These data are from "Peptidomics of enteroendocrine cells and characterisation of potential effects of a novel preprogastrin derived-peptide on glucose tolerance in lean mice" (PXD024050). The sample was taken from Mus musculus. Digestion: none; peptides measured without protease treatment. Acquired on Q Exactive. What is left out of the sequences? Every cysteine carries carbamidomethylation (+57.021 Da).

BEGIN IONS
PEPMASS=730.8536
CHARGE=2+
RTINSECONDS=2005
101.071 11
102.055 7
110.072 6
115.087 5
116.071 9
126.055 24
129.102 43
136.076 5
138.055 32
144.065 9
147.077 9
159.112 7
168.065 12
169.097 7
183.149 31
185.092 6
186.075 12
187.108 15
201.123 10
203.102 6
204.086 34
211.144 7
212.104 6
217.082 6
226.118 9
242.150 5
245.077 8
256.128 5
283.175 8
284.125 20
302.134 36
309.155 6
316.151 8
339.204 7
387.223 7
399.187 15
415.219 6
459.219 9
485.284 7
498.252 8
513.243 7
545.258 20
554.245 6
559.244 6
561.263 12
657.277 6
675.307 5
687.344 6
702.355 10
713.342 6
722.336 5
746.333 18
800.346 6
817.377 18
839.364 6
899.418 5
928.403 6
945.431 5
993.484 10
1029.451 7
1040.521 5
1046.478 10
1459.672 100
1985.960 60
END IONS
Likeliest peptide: VSDLTQAANKNNDA
Posterior probability: 0.99
Could also be: none close
Modified residues: none | Theoretical neutral mass: 1459.6903 Da | Precursor mass error: +1.6 ppm | Intensity explained: 26% | Bond coverage: 8 of 13
Explained peaks: imm. Q at 101.071 | a2 at 159.112 | b2-H2O at 169.097 | b2 at 187.108 | b3-H2O at 284.125 | b3 at 302.134 | SDL internal at 316.151 | a4 at 387.223 | b4 at 415.219 | b5-H2O at 498.252 | y5 at 561.263 | y6 at 675.307 | precursor-NH3++ at 722.336 | y7 at 746.333 | y8-NH3 at 800.346 | y8 at 817.377 | y9-NH3 at 928.403 | y9 at 945.431 | y10-NH3 at 1029.451 | y10 at 1046.478